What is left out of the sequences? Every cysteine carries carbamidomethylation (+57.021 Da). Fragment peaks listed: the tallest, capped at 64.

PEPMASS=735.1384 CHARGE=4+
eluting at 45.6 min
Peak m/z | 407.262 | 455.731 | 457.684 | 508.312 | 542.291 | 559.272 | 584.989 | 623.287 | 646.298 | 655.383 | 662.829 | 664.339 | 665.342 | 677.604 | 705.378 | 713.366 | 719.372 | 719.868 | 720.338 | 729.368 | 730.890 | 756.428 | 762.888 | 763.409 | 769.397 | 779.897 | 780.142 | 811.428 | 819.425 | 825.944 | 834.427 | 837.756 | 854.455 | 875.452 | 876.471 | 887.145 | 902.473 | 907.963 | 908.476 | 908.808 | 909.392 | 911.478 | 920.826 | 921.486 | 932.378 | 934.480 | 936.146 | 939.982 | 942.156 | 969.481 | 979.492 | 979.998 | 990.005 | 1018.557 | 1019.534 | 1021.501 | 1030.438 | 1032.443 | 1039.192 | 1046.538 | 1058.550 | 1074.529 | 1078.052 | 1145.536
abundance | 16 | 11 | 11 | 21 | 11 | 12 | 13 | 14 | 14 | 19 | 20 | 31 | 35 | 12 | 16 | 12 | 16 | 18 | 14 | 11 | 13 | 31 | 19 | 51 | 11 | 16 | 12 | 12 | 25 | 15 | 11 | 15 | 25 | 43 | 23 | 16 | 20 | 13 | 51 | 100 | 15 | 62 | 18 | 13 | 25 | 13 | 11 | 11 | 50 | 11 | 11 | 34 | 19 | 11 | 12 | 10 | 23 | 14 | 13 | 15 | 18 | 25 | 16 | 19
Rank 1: ITVIENILDKVDHM[+15.9949]IIGGGM[+15.9949]TFTFIK
ID confidence: 90%
Calculated monoisotopic mass: 2936.5391 Da | Precursor mass error: -5.0 ppm | Intensity explained: 33% | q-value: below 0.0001 | Precursor neutral mass: 2936.524 Da | Order not shown by the fragments: E5-I7, D9-M14, G17-M20, F24-K26
Peak annotations: {"y3": 407.262, "y4": 508.312, "y5": 655.383, "parent-NH3(4+)": 730.890, "y6": 756.428, "b14(2+)": 819.425, "y22(3+)": 837.756, "y23(3+)": 875.452, "y24(3+)": 908.476, "y24(3+) isotope": 908.808, "y25(3+)": 942.156, "y18(2+)": 1021.501, "y10": 1074.529, "y19(2+)": 1078.052}

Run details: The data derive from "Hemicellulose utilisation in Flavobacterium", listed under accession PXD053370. The biological source of the sample is Flavobacterium sp. F52. Sample conditions: strain: DSM2064 (UW101); material: whole cells; medium: minimal A medium with glucose. Proteins were cut into peptides with trypsin. The peptides were measured on Orbitrap Fusion.